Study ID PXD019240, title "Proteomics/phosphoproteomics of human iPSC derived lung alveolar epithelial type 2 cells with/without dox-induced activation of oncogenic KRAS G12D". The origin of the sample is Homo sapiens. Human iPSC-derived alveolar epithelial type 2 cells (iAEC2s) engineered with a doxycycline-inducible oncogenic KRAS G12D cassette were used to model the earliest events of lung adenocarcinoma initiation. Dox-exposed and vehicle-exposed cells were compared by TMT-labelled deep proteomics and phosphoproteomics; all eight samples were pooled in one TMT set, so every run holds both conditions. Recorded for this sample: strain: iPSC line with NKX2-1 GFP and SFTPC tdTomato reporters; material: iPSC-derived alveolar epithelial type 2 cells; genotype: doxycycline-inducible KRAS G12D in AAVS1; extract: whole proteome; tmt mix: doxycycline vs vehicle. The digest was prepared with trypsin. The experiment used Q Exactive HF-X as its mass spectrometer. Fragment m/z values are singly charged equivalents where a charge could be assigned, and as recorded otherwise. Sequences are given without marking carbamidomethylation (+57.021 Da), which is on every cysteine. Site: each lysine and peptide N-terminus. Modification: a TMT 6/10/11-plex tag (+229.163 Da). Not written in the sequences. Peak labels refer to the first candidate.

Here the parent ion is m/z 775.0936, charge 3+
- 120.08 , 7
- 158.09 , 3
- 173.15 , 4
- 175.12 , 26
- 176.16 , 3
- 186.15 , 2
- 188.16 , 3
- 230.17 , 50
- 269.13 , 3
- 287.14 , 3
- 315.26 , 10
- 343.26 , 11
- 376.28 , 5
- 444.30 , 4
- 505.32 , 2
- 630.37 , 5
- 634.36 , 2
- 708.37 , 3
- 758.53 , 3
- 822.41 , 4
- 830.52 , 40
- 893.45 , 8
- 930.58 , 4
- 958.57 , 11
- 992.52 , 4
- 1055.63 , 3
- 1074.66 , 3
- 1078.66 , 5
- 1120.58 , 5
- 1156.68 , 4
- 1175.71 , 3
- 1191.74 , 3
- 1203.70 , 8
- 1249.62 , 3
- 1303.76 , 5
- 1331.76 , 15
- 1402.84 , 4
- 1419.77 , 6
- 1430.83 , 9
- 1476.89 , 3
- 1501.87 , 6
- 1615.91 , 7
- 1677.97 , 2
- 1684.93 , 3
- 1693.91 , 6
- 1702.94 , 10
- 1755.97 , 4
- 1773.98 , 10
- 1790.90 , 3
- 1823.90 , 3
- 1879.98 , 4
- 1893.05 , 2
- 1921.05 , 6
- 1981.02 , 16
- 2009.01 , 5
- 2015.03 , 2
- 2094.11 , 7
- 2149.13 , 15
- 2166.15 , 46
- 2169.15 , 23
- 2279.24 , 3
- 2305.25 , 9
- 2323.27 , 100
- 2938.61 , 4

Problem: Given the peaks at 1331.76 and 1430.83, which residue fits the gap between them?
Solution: The spacing of 99.07 matches valine (V), whose residue mass is 99.07.

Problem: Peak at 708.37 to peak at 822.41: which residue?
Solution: Peak-to-peak difference 114.04; matches asparagine (N), residue mass 114.04.

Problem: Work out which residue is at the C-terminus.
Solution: Arginine, i.e. R.

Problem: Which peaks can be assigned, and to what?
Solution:
ion	m/z
y1	175.12
y6	708.37
y7	822.41
y8	893.45
y9	992.52
y10	1120.58
y11	1249.62
y13	1693.91
y15	1879.98
y16	1981.02
b1	343.26
b2	444.30
b4	630.37
b6	1074.66
b7	1203.70
b8	1331.76
b9	1430.83
b10	1501.87
b11	1615.91
b12	1702.94
b13	1773.98
b14	1921.05
y1-NH3	158.09
y2-NH3	287.14
b12-H2O	1684.93
b13-H2O	1755.97
a1	315.26
a7	1175.71
a8	1303.76
a9	1402.84
a14	1893.05
precursor	2323.27
immonium F	120.08
tag ion	230.17

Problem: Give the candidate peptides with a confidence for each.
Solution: ITGESKEQVANSAFVER [99%]